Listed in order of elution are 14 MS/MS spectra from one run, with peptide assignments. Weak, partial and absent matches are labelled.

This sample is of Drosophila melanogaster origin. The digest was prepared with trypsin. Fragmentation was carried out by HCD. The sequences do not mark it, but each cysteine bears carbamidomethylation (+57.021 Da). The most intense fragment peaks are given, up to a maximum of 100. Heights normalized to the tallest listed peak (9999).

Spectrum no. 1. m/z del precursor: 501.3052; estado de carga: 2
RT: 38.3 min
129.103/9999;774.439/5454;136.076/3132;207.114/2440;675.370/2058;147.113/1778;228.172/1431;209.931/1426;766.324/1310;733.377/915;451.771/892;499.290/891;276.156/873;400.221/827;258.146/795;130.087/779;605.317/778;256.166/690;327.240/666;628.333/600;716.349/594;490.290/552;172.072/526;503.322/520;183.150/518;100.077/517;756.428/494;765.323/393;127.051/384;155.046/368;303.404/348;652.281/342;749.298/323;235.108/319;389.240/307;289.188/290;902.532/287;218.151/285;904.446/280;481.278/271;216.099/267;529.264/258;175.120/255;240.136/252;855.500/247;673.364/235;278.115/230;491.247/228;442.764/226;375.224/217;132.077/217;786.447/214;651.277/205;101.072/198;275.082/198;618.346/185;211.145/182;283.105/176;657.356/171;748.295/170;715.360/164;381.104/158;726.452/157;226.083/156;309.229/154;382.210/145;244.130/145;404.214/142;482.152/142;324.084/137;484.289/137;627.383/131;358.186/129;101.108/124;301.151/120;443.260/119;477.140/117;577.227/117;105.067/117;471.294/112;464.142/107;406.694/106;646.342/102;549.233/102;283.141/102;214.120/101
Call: VKVGDKVEK
Assignment confidence: confident, 99%
Could also be: none in contention
Share of listed intensity explained: 57%
Neutral mass: 1000.596 Da
Annotated peaks: 101.108 = immonium K | 129.103 = y1-H2O | 130.087 = y1-NH3 | 147.113 = y1 | 211.145 = b2-NH3 | 228.172 = b2 | 258.146 = y2-H2O | 276.156 = y2 | 301.151 = internal GDK | 309.229 = b3-H2O | 327.240 = b3 | 375.224 = y3 | 400.221 = internal KVGD | 442.764 = y8-H2O(2+) | 443.260 = y8-NH3(2+) | 451.771 = y8(2+) | 471.294 = a5 | 481.278 = b5-H2O | 499.290 = b5 | 503.322 = y4 | 618.346 = y5 | 627.383 = b6 | 657.356 = y6-H2O | 675.370 = y6 | 726.452 = b7 | 756.428 = y7-H2O | 774.439 = y7 | 855.500 = b8 | 902.532 = y8

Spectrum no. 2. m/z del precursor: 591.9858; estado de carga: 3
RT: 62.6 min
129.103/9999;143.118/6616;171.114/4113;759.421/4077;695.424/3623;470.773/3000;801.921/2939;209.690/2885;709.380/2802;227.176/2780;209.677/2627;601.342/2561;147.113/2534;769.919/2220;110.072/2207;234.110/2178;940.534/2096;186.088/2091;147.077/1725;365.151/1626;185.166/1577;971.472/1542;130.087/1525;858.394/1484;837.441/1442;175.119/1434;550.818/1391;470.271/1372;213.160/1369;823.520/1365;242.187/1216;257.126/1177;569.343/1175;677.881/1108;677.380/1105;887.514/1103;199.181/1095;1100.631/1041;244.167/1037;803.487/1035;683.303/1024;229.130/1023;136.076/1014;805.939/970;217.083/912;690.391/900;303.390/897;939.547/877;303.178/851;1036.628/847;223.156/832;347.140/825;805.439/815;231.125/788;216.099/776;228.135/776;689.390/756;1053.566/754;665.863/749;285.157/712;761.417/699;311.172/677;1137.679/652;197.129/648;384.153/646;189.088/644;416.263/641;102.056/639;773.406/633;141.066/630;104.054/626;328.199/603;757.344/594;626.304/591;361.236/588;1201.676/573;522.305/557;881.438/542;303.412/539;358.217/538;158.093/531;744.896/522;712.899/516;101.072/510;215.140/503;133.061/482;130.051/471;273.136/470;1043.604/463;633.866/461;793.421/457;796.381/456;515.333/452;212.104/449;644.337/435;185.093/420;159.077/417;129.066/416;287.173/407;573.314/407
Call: unknown
Neutral mass: 1772.936 Da

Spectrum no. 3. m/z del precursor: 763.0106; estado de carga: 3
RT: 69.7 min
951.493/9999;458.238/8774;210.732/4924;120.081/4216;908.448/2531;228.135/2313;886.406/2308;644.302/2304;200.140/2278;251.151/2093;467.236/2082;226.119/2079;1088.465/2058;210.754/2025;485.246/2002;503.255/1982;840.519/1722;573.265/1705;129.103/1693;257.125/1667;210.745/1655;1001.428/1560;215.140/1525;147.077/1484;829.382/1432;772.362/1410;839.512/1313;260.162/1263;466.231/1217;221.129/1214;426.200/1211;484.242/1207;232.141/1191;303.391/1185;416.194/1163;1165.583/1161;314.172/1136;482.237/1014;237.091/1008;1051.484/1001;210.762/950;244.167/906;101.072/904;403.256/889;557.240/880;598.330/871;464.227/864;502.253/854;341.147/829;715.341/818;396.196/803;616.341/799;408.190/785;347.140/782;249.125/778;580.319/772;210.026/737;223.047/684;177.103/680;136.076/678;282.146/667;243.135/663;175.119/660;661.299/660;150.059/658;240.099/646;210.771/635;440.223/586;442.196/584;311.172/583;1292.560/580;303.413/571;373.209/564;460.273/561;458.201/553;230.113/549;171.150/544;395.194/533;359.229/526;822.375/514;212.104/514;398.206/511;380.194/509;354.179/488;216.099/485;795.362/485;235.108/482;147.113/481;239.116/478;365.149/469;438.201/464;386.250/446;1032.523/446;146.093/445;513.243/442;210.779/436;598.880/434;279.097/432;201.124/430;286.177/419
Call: not identified
Neutral mass: 2286.010 Da

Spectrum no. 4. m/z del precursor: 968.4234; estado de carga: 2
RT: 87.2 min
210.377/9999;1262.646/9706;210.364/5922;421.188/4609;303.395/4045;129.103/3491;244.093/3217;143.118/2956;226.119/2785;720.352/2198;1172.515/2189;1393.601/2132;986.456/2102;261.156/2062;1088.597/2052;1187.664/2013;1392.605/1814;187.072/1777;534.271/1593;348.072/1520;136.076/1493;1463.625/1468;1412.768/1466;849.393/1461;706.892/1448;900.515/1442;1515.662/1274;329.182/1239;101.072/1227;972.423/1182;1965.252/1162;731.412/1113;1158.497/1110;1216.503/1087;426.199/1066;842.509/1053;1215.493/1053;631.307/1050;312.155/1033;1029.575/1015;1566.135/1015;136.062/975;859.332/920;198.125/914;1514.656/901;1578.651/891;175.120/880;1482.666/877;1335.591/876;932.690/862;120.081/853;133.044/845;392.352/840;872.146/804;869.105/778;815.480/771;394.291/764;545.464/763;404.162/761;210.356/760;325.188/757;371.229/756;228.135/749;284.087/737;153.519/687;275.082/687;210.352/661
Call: unidentified
Neutral mass: 1934.832 Da

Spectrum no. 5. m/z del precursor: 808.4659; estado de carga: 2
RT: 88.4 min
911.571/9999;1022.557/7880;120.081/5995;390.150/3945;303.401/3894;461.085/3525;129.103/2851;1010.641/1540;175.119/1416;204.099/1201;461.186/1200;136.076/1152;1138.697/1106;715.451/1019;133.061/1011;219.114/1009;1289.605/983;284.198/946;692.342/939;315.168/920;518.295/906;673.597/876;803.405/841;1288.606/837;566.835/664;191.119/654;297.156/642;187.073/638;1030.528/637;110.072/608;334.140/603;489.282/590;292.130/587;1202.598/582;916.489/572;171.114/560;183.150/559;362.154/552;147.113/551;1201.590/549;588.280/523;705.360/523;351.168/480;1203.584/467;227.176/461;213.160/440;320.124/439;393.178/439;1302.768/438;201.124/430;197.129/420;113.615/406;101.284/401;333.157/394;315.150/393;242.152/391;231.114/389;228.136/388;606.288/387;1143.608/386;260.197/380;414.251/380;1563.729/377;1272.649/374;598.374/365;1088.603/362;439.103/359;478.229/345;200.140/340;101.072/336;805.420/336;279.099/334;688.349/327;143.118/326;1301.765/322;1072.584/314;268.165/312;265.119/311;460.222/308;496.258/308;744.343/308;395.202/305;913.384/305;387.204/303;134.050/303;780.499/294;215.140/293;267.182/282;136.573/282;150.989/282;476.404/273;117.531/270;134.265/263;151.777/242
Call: GGVTYQVPVPITTKR
Assignment confidence: fairly confident, 90%
Could also be: none in contention
Share of listed intensity explained: 25%
Species: Drosophila melanogaster
Neutral mass: 1614.917 Da
Annotated peaks: 101.072 = immonium Q | 136.076 = immonium Y | 175.119 = y1 | 297.156 = b4-H2O | 315.168 = b4 | 393.178 = internal TYQ | 460.222 = b5-H2O | 478.229 = b5 | 588.280 = b6-H2O | 606.288 = b6 | 705.360 = b7 | 715.451 = y6 | 911.571 = y8 | 1010.641 = y9 | 1138.697 = y10 | 1301.765 = y11 | 1302.768 = y11 13C

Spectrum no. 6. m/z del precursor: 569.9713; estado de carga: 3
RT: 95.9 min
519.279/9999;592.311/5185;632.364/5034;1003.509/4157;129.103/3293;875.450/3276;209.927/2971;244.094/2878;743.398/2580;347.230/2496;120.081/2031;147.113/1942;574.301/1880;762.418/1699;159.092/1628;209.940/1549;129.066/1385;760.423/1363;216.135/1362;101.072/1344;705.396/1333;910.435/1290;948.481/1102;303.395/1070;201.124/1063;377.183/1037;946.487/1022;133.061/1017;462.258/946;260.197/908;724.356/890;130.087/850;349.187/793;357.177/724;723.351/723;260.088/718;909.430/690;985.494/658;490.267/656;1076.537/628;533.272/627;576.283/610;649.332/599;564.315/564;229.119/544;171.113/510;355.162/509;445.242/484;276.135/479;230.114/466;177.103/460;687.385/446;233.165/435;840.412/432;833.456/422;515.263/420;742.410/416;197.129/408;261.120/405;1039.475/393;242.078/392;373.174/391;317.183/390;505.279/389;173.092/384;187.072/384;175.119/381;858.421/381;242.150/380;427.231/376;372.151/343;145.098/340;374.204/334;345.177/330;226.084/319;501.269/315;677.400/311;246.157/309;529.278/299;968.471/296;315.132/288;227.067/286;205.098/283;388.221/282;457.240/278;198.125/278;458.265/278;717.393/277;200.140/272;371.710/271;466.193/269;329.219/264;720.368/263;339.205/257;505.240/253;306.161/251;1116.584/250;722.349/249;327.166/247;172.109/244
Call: SKTAGFIGADQLGDSLK
Assignment confidence: confident, 99%
Could also be: none in contention
Share of listed intensity explained: 75%
Species: Drosophila melanogaster
Neutral mass: 1706.892 Da
Annotated peaks: 101.072 = immonium Q | 120.081 = immonium F | 129.066 = internal AG | 129.103 = y1-H2O | 130.087 = y1-NH3 | 145.098 = internal TA-CO | 147.113 = y1 | 171.113 = internal IG | 173.092 = internal TA | 177.103 = internal GF-CO | 187.072 = internal AD | 198.125 = b2-H2O | 201.124 = internal SL | 205.098 = internal GF | 216.135 = b2 | 230.114 = internal TAG | 242.078 = internal GDS-H2O | 242.150 = internal QL | 244.094 = internal DQ | 260.088 = internal GDS | 260.197 = y2 | 276.135 = internal AGF | 315.132 = internal ADQ | 317.183 = b3 | 329.219 = y3-H2O | 347.230 = y3 | 357.177 = internal DQL | 371.710 = y7-H2O(2+) | 372.151 = internal GADQ | 373.174 = internal LGDS | 377.183 = internal TAGF | 388.221 = b4 | 427.231 = b5-H2O | 445.242 = b5 | 462.258 = y4 | 501.269 = y5-H2O | 519.279 = y5 | 564.315 = a6 | 574.301 = b6-H2O | 592.311 = b6 | 632.364 = y6 | 677.400 = a7 | 687.385 = b7-H2O | 705.396 = b7 | 742.410 = y7-H2O | 743.398 = y7-NH3 | 760.423 = y7 | 762.418 = b8 | 833.456 = b9 | 858.421 = y8-NH3 | 875.450 = y8 | 946.487 = y9 | 948.481 = b10 | 985.494 = y10-H2O | 1003.509 = y10 | 1076.537 = b11 | 1116.584 = y11

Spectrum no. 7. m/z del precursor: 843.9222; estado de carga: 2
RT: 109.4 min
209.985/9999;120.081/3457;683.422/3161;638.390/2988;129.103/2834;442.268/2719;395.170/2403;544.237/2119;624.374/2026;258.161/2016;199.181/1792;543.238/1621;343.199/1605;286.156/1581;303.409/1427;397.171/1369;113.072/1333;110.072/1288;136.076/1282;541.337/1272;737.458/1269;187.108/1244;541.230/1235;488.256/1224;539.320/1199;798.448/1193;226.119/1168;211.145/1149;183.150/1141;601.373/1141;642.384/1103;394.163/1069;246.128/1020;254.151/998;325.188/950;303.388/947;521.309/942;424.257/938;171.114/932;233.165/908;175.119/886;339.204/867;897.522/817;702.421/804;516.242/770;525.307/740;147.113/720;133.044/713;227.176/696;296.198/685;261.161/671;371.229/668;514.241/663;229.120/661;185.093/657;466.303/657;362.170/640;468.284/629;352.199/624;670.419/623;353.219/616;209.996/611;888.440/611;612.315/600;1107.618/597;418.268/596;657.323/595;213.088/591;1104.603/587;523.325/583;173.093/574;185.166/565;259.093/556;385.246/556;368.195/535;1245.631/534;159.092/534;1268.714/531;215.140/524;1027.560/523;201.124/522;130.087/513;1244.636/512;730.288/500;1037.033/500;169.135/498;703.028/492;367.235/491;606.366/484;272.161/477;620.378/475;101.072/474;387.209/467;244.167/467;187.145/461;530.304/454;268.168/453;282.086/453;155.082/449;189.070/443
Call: unknown
Neutral mass: 1685.830 Da

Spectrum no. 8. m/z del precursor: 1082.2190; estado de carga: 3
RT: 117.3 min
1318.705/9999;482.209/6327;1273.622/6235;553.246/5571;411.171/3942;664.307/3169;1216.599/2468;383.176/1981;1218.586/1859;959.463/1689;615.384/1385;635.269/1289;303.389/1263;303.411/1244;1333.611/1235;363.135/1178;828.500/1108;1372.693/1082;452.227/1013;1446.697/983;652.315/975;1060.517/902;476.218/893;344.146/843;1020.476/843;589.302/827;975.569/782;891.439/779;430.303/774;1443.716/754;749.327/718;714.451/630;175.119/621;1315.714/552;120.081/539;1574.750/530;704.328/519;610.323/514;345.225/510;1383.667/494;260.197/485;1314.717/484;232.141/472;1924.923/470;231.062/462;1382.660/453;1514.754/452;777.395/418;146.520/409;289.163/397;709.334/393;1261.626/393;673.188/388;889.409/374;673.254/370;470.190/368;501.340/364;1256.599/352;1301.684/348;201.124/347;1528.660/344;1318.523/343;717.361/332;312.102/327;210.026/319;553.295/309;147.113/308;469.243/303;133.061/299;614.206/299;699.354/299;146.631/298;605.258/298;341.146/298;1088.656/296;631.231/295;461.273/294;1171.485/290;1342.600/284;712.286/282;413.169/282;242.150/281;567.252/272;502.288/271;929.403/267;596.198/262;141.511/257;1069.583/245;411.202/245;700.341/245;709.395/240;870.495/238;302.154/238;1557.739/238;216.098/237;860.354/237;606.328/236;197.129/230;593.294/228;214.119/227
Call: not identified
Neutral mass: 3243.635 Da

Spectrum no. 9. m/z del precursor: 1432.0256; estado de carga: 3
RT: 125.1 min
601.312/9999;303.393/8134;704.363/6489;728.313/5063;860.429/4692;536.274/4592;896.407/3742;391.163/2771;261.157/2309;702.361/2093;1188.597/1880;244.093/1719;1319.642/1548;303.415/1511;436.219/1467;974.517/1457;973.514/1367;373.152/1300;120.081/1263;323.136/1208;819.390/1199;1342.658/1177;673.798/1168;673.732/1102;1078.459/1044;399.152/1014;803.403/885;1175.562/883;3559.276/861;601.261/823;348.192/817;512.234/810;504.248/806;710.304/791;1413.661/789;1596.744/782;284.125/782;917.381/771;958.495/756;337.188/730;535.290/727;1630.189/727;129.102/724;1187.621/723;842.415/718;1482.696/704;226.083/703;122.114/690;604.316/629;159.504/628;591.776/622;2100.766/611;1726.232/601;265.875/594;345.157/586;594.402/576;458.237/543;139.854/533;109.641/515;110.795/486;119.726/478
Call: unknown
Neutral mass: 4293.055 Da

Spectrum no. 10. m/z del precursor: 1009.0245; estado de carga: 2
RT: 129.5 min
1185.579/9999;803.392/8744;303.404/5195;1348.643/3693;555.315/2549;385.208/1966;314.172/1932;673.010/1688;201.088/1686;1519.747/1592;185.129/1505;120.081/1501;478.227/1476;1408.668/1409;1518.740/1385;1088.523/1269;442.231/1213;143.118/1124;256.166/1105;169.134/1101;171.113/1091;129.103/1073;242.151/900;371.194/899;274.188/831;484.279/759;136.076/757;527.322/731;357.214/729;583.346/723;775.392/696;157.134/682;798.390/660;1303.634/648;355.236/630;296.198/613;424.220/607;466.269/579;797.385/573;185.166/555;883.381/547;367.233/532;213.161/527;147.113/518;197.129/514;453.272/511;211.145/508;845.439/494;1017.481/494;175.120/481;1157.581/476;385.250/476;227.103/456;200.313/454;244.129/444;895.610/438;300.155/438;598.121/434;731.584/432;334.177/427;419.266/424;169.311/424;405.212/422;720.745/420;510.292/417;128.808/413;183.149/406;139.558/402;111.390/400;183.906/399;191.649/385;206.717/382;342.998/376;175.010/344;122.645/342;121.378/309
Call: not identified
Neutral mass: 2016.034 Da

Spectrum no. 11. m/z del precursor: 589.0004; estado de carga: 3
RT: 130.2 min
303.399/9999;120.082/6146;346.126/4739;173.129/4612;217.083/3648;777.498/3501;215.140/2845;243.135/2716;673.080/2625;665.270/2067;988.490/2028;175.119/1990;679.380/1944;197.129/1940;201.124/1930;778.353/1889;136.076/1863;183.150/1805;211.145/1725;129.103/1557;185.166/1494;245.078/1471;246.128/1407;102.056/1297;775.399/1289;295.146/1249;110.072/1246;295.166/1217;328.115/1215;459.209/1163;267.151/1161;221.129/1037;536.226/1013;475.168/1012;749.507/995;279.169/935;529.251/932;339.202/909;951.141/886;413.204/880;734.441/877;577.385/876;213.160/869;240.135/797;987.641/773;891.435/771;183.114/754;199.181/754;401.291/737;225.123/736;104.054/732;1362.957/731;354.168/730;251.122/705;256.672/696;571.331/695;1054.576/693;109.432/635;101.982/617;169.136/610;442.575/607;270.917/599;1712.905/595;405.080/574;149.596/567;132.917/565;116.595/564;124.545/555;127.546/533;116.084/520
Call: SLPRLPIPLLENSCR
Assignment confidence: confident, 99%
Could also be: none in contention
Share of listed intensity explained: 23%
Species: Drosophila melanogaster
Neutral mass: 1763.979 Da
Annotated peaks: 102.056 = immonium E | 173.129 = a2 | 175.119 = y1 | 183.114 = b2-H2O | 201.124 = b2 | 536.226 = y4 | 577.385 = internal PRLPI | 665.270 = y5 | 749.507 = a7 | 777.498 = b7 | 778.353 = y6 | 891.435 = y7 | 987.641 = b9 | 988.490 = y8

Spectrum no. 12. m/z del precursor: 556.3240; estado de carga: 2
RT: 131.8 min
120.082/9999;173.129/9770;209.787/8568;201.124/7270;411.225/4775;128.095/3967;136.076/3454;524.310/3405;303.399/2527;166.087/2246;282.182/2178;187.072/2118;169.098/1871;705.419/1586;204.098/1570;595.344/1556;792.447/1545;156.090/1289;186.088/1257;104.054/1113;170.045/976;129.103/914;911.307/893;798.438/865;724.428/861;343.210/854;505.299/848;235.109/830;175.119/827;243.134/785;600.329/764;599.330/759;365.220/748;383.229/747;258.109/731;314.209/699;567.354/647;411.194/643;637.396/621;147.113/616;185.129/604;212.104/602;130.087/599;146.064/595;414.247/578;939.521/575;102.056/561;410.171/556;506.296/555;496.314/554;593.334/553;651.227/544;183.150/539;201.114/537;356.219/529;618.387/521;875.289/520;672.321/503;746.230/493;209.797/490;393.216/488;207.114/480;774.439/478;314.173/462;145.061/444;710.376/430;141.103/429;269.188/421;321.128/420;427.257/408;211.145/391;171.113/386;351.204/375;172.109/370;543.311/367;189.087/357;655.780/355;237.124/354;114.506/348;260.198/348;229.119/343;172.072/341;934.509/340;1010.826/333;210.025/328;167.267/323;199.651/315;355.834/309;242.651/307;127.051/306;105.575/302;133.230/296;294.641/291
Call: no reliable match
Neutral mass: 1110.633 Da

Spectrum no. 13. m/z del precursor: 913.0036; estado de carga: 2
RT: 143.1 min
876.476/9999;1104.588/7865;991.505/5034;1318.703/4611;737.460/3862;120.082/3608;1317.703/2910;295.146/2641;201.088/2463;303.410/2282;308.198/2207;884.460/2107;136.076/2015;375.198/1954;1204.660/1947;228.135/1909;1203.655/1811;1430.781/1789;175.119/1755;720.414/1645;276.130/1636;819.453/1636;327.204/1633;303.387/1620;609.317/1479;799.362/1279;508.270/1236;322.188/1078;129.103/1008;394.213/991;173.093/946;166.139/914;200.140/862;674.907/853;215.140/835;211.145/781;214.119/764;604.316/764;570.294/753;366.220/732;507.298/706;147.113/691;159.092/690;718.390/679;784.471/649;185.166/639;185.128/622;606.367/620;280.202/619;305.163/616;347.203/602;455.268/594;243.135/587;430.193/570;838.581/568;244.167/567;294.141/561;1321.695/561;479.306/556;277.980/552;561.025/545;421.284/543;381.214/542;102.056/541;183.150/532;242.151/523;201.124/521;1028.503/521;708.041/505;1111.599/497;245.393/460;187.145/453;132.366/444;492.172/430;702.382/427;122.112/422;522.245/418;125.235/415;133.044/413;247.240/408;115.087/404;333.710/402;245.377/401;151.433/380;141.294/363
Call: no peptide assigned
Neutral mass: 1823.993 Da

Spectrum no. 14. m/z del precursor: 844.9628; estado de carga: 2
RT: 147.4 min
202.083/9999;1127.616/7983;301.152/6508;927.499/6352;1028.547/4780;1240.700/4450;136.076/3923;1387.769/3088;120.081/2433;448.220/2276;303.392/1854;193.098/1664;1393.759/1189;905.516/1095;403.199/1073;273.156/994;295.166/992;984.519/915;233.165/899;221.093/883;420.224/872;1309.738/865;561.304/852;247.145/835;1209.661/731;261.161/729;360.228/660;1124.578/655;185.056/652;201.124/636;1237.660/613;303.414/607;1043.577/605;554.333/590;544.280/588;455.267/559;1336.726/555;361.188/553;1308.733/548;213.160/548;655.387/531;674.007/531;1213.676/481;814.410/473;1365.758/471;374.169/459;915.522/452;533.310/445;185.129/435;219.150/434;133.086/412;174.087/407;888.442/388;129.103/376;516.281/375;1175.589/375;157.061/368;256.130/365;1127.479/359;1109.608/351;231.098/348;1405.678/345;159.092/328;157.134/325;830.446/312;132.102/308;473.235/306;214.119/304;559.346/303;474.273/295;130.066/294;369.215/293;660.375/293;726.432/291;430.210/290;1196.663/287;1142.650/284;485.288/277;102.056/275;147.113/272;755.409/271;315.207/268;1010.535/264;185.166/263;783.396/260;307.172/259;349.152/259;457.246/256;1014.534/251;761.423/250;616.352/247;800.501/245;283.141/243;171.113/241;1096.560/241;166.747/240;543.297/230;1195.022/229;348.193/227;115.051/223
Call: unassigned
Neutral mass: 1687.911 Da